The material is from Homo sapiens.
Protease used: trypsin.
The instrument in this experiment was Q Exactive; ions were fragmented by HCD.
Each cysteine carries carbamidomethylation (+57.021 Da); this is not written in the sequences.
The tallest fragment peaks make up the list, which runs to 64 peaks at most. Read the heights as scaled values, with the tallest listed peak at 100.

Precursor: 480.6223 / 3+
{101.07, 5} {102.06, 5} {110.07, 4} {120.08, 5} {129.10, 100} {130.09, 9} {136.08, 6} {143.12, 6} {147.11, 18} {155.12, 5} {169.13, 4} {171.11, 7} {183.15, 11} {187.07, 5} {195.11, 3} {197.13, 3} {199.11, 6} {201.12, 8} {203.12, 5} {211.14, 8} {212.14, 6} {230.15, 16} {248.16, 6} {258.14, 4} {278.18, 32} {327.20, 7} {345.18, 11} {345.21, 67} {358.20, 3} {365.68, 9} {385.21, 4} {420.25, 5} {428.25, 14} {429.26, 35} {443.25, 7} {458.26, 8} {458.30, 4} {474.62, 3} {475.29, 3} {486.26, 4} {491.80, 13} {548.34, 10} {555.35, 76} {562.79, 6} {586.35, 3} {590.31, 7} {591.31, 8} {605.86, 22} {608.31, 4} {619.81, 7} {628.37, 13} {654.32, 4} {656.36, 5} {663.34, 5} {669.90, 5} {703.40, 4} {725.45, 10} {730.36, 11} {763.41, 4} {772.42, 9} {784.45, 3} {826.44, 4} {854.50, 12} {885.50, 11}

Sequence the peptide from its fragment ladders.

Neutral mass 1438.845 Da (precursor m/z 480.6223, 3+).

y series (read from the C-terminus; start 19.018, water plus a proton):
y1 147.11: +128.09 = K
y2 248.16: +101.05 = T
y3 345.21: +97.05 = P
y5 555.35: +210.14 = a gap (could be L/I + P, in either order)
y7 725.45: +170.10 = a gap (could be A + V, or G + L/I, in either order)
y8 854.50: +129.05 = E
Subtract the last y ion from the whole peptide (MH+): 585.35 = residues not identified by this step

Reading the b ions from the N-terminus, with a proton (1.007) as the start:
b2 230.15: +229.14 = a gap (could be K + T, in either order)
b3 345.18: +115.03 = D
b4 458.26: +113.08 = L/I
b5 586.35: +128.09 = K
b(n) 772.42: +186.07 = a gap (could be W, or A + D, or E + G, in either order)
b(n) 885.50: +113.08 = L/I

Between the cleavages of b 772.42 and y 725.45, by the precursor mass: 57.01 = G

What the steps support is (229.14 Da)DLKEGL(210.14 Da)PTK; they leave the rest open. L is written for L/I.

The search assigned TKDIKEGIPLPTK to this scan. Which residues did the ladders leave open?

229.14: TK, 229.143 by calculation
210.14: PL, 210.137 by calculation
The whole peptide comes to 1438.840 Da, against 1438.845 measured.

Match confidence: very high, 99%
Labelled peaks: [(102.06, "imm E"), (129.10, "y1-H2O"), (130.09, "y1-NH3"), (143.12, "GI-CO internal"), (147.11, "y1"), (171.11, "GI internal"), (183.15, "IP-CO internal"), (187.07, "EG internal"), (199.11, "PT internal"), (211.14, "IP internal"), (212.14, "b2-H2O"), (230.15, "b2"), (248.16, "y2"), (258.14, "KE internal"), (278.18, "y5^2"), (327.20, "y3-H2O"), (345.18, "b3"), (345.21, "y3"), (358.20, "b6^2"), (428.25, "IKEG internal"), (443.25, "b8^2"), (458.26, "b4"), (474.62, "precursor-H2O^3"), (486.26, "DIKE internal"), (491.80, "y9^2"), (548.34, "y10^2"), (555.35, "y5"), (586.35, "b5"), (605.86, "y11^2"), (669.90, "y12^2"), (725.45, "y7"), (772.42, "b7"), (854.50, "y8"), (885.50, "b8")]